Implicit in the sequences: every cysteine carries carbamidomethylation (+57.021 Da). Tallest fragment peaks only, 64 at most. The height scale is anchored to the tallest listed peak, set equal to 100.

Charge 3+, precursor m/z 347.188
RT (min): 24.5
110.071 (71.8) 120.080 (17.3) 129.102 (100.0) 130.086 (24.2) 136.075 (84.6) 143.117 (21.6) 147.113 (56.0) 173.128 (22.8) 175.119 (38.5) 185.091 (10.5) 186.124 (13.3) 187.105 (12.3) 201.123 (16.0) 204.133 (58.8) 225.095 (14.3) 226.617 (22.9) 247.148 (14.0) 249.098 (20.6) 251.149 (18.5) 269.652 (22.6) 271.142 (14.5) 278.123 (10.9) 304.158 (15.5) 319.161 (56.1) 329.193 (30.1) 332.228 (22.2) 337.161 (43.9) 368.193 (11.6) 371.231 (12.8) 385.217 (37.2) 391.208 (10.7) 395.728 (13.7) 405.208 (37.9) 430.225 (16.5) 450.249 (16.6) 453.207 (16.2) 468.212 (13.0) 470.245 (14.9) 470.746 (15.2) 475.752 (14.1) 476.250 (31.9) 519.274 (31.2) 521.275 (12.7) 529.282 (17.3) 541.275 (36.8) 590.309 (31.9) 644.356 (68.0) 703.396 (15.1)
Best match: AQHIASIDGK
Match probability: 0.99
PTMs: none
Chemical formula: C44H74N14O15
Monoisotopic mass: 1038.5458 Da
Cleavages seen: 6 of 9
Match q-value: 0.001
Stretches of unproven order: A1-H3, S6-I7
Annotation:
y1 147.113
y2 204.133
y3 319.161
y5 519.274
y6 590.309
y7 703.396
b3 337.161
b4 450.249
b5 521.275
y1-18 129.102
y1-17 130.086
y2-18 186.124
y2-17 187.105
y9-18^2+ 475.752
y9-17^2+ 476.250
immonium H 110.071

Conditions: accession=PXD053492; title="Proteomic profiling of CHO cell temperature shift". The sample comes from Cricetulus griseus. Recorded for this sample: strain: CHO-K1 (monoclonal antibody producing); material: cells; medium: SFM-II; treatment: temperature shift to 31 °C. Digestion of the proteins employed trypsin. The spectra come from Orbitrap Eclipse, and fragmentation was by HCD.